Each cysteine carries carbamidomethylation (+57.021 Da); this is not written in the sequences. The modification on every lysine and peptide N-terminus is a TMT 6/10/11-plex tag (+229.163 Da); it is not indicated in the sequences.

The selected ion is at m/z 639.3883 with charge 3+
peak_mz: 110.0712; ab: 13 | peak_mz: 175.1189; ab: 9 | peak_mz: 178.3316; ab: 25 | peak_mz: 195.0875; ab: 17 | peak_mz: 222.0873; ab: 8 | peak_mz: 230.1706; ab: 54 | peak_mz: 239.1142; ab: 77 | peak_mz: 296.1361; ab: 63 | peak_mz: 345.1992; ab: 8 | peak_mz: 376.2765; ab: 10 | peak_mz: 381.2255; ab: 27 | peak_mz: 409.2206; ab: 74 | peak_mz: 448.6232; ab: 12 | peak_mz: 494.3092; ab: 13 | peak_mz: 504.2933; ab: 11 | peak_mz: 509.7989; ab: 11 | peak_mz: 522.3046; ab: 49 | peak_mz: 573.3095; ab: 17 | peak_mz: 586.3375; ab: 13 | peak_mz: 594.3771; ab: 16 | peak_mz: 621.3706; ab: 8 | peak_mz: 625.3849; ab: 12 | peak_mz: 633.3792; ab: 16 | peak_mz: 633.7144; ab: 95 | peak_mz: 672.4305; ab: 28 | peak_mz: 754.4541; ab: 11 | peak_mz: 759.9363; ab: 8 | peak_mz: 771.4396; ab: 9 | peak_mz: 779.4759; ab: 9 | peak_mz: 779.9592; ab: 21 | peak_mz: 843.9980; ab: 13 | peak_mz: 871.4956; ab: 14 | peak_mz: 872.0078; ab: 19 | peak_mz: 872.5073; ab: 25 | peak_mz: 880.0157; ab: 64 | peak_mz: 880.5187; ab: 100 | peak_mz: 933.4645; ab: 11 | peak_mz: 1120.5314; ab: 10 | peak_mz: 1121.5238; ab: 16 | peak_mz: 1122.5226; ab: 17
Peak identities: 376.28 [y_1], 594.38 [y_7^2], 672.43 [y_8^2], 448.62 [y_8^3], 779.48 [y_10^2], 573.31 [b_3], 633.71 [precursor-NH3^3], 230.17 [whole tag]
Best match: EVDRPGSKVNK
Conf.: 90%
Competing matches: none
Modified residues: only the fixed ones; Chemical formula: C75[13C]12H149N20[15N]3O24; Calculated mass: 1915.1459 Da; Mass error: -1.5 ppm; Explained intensity: 23%; Taxon: Homo sapiens; Residues the ladder does not order: V2-D3, P5-N10

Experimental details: The sample derives from Homo sapiens. The digesting enzyme was trypsin. Fragmentation by HCD; spectra measured on Orbitrap Fusion Lumos.